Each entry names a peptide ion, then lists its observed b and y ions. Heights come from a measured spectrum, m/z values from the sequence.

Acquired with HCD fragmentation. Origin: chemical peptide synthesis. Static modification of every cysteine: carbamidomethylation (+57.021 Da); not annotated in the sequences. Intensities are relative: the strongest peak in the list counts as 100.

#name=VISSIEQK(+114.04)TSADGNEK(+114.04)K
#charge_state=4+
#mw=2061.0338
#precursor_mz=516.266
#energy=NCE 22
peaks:
[147.113,3] = y1; [213.160,27] = b2; [300.192,1] = b3; [316.672,2] = y4++; [345.182,3] = y5++; [389.251,4] = y2; [402.696,2] = y6++; [438.215,4] = y7++;
[481.731,8] = y8++; [518.293,4] = y3; [521.585,2] = y12+++; [532.254,9] = y9++; [559.280,10] = y13+++; [588.290,5] = y14+++; [617.301,100] = y15+++; [632.336,3] = y4;
[653.323,9] = y10++; [654.996,12] = y16+++; [715.860,2] = b13++; [717.353,10] = y11++; [781.874,15] = y12++; [804.385,6] = y6; [838.416,12] = y13++; [875.422,3] = y7;
[881.932,2] = y14++; [925.448,2] = y15++; [962.454,3] = y8

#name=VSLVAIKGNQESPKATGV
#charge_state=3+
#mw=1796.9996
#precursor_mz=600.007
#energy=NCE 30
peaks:
[118.086,3] = y1; [175.108,6] = y2; [187.108,31] = b2; [276.155,4] = y3; [286.674,3] = y6++; [300.192,23] = b3; [347.193,3] = y4; [399.260,7] = b4;
[470.297,3] = b5; [475.287,4] = y5; [572.340,26] = y6; [583.381,2] = b6; [608.320,26] = y12++; [613.841,3] = b12++; [659.372,18] = y7; [664.862,26] = y13++;
[700.381,100] = y14++; [749.915,65] = y15++; [788.415,6] = y8; [806.457,31] = y16++; [840.968,4] = b17++; [849.973,32] = y17++; [916.473,1] = y9; [1030.516,3] = y10;
[1087.538,14] = y11; [1215.633,5] = y12; [1328.717,1] = y13; [1399.754,1] = y14

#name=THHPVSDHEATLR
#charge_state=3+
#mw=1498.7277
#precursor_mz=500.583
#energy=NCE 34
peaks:
[175.119,11] = y1; [239.114,95] = b2; [288.203,2] = y2; [363.698,20] = y6++; [376.173,40] = b3; [387.680,2] = b7++; [389.251,6] = y3; [421.212,16] = y7++;
[456.210,6] = b8++; [460.288,31] = y4; [464.728,22] = y8++; [514.262,13] = y9++; [520.731,3] = b9++; [556.249,1] = b10++; [562.788,100] = y10++; [572.294,2] = b5;
[589.330,29] = y5; [631.318,34] = y11++; [726.389,15] = y6; [774.353,5] = b7; [841.416,4] = y7; [928.448,24] = y8; [1027.517,10] = y9; [1124.569,9] = y10

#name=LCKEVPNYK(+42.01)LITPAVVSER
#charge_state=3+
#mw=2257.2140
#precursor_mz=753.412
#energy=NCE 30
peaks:
[175.119,7] = y1; [274.122,9] = b2; [379.214,21] = y7++; [391.194,2] = y3; [402.217,2] = b3; [429.738,8] = y8++; [490.262,7] = y4; [531.260,10] = b4;
[587.800,17] = b9++; [589.330,8] = y5; [630.328,39] = b5; [644.342,11] = b10++; [660.367,8] = y6; [700.884,2] = b11++; [751.408,2] = b12++; [757.420,100] = y7;
[814.954,5] = y14++; [841.424,5] = b7; [858.468,66] = y8; [971.552,50] = y9; [1004.487,8] = b8; [1084.636,37] = y10; [1174.593,7] = b9; [1254.742,4] = y11;
[1287.677,7] = b10

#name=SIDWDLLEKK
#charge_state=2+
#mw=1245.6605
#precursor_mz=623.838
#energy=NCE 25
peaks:
[147.113,11] = y1; [201.123,42] = b2; [275.208,17] = y2; [316.150,31] = b3; [404.250,10] = y3; [466.266,12] = y7++; [502.230,5] = b4; [517.334,10] = y4;
[523.779,60] = y8++; [580.322,10] = y9++; [617.257,10] = b5; [630.419,20] = y5; [730.341,6] = b6; [745.445,27] = y6; [843.425,2] = b7; [931.525,31] = y7;
[972.467,4] = b8; [1046.552,100] = y8; [1100.562,2] = b9

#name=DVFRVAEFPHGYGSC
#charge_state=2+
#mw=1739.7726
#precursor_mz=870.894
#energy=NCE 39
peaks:
[179.048,36] = y1; [215.103,8] = b2; [266.081,16] = y2; [323.102,8] = y3; [362.171,3] = b3; [409.214,6] = b7++; [482.748,4] = b8++; [486.165,3] = y4;
[518.272,14] = b4; [531.274,3] = b9++; [543.187,4] = y5; [599.804,13] = b10++; [617.341,4] = b5; [628.315,14] = b11++; [680.246,12] = y6; [688.378,11] = b6;
[738.357,2] = b13++; [777.298,7] = y7; [817.420,100] = b7; [964.489,88] = b8; [1061.542,5] = b9; [1198.600,6] = b10; [1255.622,1] = b11

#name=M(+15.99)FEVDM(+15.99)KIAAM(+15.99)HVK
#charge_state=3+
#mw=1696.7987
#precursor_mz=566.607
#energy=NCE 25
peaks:
[147.113,18] = y1; [246.181,5] = y2; [295.111,36] = b2; [393.221,3] = y7++; [424.154,23] = b3; [457.193,5] = b7++; [457.268,3] = y8++; [530.786,59] = y9++;
[549.254,5] = b9++; [588.299,23] = y10++; [601.313,15] = y5; [637.833,54] = y11++; [638.249,13] = b5; [672.350,46] = y6; [702.355,100] = y12++; [726.820,5] = b12++;
[775.889,38] = y13++; [785.434,13] = y7